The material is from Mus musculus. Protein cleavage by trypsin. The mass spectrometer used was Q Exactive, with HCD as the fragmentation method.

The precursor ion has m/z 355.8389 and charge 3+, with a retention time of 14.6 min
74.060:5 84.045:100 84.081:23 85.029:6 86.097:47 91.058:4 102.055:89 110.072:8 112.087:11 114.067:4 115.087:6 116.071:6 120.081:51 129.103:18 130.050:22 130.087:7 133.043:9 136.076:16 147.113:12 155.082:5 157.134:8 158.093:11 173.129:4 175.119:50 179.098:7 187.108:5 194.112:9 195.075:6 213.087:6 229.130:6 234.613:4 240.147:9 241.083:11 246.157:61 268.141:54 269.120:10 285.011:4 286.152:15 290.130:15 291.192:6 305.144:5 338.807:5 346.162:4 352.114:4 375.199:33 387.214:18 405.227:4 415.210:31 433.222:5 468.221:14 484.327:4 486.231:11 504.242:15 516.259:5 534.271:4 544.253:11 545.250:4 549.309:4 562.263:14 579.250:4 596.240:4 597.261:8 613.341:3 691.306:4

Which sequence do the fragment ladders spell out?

Precursor m/z = 355.8389, charge = 3+, neutral mass = 1064.495 Da.

Starting from water plus a proton (19.018), the y series reads from the C-terminus:
y1 175.119: +156.101 = R
y2 246.157: +71.038 = A
y3 375.199: +129.042 = E
y4 504.242: +129.043 = E
MH+ - last y ion: 561.26 = unidentified residues

The b series is read from the N-terminus and starts from a proton (1.007):
b2 286.152: +285.145 = perhaps E + R, or V + W (order unknown)
b3 433.222: +147.070 = F
b4 562.263: +129.041 = E
b5 691.306: +129.043 = E
Interval from the last b ion to the full peptide (MH+ less H2O): 356.19 = unidentified residues

From these steps alone: [285.145]FEEEAR.

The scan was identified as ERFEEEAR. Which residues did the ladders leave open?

- ER: calculated 285.144, observed 285.145
Calculated mass 1064.489 Da; observed 1064.495 Da.

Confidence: near certain, 99%
Assignments:
ion	m/z
E-H2O immonium	84.045
a1	102.055
R-NH3 immonium	112.087
F immonium	120.081
y1-NH3	158.093
y1	175.119
y3-H2O++	179.098
y2-NH3	229.130
y2	246.157
b2-H2O	268.141
b2	286.152
y3	375.199
a3	405.227
b3-H2O	415.210
b3	433.222
y4-H2O	486.231
y4	504.242
a4	534.271
b4-H2O	544.253
b4	562.263
b5	691.306